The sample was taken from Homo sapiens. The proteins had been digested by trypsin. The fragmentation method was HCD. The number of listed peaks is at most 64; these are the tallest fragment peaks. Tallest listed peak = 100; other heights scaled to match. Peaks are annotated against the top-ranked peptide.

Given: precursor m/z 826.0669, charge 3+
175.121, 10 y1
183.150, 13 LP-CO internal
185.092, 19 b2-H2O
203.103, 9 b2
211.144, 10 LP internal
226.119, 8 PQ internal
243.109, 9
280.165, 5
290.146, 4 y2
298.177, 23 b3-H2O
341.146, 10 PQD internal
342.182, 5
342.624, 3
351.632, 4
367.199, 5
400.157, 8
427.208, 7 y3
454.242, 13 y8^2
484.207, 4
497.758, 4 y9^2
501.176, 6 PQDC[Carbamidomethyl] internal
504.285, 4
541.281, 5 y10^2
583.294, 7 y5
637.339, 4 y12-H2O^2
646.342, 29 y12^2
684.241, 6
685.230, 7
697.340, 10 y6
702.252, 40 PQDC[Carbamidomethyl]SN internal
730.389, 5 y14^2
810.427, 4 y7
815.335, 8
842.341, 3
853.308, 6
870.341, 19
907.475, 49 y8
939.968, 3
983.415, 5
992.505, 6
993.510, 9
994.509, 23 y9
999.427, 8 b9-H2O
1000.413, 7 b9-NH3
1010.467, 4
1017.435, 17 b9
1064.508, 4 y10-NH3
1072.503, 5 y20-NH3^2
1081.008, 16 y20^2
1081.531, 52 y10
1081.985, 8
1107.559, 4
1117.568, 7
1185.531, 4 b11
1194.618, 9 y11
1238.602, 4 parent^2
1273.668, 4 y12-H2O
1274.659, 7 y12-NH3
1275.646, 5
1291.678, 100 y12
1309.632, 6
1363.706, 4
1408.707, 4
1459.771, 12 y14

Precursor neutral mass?
Evaluating 3 × (m/z − 1.00728) gives 2475.179 Da.

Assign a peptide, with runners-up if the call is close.
TTLPQDC[Carbamidomethyl]SNPAPLSSPLNGVHDR
Confidence: 99%
Other contenders: none found

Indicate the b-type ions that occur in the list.
b2, b9 and b11.

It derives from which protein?
Beta-galactosidase (GLB1, P16278), residues 420 to 442.

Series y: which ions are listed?
y1, y2, y3, y5, y6, y7, y8, y9, y10, y11, y12, y14 and y20.